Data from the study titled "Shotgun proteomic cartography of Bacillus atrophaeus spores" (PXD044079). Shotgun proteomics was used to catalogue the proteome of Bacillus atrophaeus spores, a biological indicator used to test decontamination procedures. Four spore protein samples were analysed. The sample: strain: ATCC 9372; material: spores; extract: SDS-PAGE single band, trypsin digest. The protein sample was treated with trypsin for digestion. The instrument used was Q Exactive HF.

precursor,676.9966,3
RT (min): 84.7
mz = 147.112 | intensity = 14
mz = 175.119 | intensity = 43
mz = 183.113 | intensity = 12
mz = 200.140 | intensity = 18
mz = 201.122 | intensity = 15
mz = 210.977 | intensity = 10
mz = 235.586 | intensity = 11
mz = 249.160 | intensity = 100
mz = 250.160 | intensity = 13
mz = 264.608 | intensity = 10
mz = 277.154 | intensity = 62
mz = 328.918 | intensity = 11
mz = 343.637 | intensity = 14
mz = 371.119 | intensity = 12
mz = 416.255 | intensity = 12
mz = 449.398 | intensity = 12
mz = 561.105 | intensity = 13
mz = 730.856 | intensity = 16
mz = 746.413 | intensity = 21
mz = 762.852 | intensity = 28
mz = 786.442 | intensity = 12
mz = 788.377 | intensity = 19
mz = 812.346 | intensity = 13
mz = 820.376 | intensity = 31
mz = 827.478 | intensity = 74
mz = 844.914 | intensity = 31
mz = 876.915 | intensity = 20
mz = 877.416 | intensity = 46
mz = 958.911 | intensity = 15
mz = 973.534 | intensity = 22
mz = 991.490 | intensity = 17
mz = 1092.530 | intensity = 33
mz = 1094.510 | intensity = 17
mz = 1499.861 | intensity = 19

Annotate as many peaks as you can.
175.12 y1 | 416.26 y3 | 746.41 y6 | 991.49 y8 | 1092.53 y9 | 762.85 y13²⁺ | 820.38 y14²⁺ | 876.92 y15²⁺ | 277.15 b2 | 730.86 y13-CH4SO²⁺ | 788.38 y14-CH4SO²⁺ | 844.91 y15-CH4SO²⁺ | 249.16 a2

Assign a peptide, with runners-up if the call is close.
{"IYIDGDM(+15.99)ITNMSKDQLR": "98%"}

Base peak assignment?
m/z 249.160, ion a2, the first 2 residues (IY), charge 1+, minus CO.